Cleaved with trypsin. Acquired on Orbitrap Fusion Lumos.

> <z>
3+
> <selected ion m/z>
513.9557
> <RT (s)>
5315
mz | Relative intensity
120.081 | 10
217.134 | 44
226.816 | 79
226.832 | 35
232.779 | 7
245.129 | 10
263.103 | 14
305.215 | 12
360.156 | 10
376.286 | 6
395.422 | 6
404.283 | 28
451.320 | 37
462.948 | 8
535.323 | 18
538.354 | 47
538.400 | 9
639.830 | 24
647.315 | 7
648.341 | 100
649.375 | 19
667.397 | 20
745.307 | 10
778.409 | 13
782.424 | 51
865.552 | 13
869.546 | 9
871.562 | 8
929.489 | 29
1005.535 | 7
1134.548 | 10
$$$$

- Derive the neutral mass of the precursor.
  (m/z − 1.00728) × 3 = 1538.845 Da.

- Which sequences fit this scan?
  (tmtpro)-VMNLDRFDLL
Confidence: 99%

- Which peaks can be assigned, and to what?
  120.081,imm. F
305.215,cleaved tag
376.286,a1
404.283,b1
535.323,b2
639.830,b8-17^2+
648.341,b8^2+
778.409,y6
1005.535,y8

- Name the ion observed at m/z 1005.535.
  The peak at m/z 1005.535 belongs to y8, i.e. the last 8 residues (NLDRFDLL), charge 1+.

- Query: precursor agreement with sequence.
  The theoretical m/z is 513.9557, which gives an error of +0.1 ppm.